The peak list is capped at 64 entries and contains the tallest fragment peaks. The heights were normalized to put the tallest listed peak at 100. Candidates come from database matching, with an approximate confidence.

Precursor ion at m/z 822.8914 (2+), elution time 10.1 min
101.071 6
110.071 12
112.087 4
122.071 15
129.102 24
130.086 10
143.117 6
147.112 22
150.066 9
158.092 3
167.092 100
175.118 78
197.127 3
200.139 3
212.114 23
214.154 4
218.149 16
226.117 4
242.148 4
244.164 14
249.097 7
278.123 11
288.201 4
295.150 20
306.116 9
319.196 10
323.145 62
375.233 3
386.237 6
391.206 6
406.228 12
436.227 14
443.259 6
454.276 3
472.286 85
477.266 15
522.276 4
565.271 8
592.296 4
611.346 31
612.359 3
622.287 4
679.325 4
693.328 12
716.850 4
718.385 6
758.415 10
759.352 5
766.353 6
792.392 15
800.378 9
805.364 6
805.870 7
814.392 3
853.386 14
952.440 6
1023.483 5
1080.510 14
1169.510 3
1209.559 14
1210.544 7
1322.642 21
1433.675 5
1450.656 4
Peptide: (cam)-HQIEGAVSSSDASTAK
Confidence: 0.45
Competing matches: H(cam)QIEGAVSSSDASTAK (0.25)
Positional isomers that this scan does not fully resolve.
Neutral mass: 1643.768 Da
Explained peaks (best match):
ion	m/z
imm. Q	101.071
imm. H	110.071
y1-H2O	129.102
y1-NH3	130.086
y1	147.112
a1	167.092
y2-H2O	200.139
QI-CO internal	214.154
y2	218.149
QI internal	242.148
a2	295.150
b2-NH3	306.116
y3	319.196
b2	323.145
y4	406.228
b3	436.227
y5	477.266
b4	565.271
y6	592.296
b5	622.287
y7	679.325
b6	693.328
y15-H2O++	716.850
y8	766.353
b7	792.392
y9	853.386
y10	952.440
y11	1023.483
y12	1080.510
y13	1209.559
y14	1322.642
y15-NH3	1433.675

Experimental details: The digestion used trypsin. Instrument and fragmentation method: Q Exactive HF, HCD.